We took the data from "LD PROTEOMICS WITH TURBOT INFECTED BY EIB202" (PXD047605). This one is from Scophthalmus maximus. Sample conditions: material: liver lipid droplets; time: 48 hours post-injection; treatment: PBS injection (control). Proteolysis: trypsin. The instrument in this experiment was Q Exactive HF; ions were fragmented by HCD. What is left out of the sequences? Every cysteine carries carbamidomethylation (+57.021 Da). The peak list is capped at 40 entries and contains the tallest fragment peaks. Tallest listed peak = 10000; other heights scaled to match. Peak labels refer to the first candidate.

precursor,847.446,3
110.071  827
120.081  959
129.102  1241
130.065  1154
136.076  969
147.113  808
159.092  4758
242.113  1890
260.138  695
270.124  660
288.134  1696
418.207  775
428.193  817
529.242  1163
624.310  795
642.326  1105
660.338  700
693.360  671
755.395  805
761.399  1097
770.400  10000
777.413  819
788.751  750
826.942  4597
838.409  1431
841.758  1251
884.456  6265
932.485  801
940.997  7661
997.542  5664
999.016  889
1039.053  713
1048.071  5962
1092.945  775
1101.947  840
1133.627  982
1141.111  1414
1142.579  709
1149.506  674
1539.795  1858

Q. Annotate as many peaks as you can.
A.
770.400 y13++
940.997 y16++
884.456 y15++
1048.071 y18++
997.542 y17++
159.092 immonium W
826.942 y14++
242.113 b3-H2O
1539.795 y13
288.134 int. TW
1141.111 y19++
841.758 precursor-NH3+++
129.102 y1-H2O
529.242 b5-H2O
642.326 b6-H2O
761.399 y13-H2O++
1133.627 y9
136.076 immonium Y
110.071 immonium H
777.413 y6
428.193 b4-H2O
147.113 y1
932.485 y16-NH3++
1039.053 y18-H2O++
660.338 b6
260.138 int. TW-CO
693.360 y11++
270.124 int. TW-H2O

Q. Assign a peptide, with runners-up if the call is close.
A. ASTWTLIDLPGHDSLRPQYLEK
Probability: 99%

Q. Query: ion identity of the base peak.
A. At m/z 770.400: y13++, corresponding to the last 13 residues (PGHDSLRPQYLEK), charge 2+.

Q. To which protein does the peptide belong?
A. Signal recognition particle receptor subunit beta (srprb, A0A8D3CQL6), residues 140 to 161 (other genes whose proteins hold it: 2).

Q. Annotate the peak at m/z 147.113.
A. m/z 147.113 = y1; the last residue (K), charge 1+.

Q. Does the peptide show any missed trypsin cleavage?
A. No site was missed.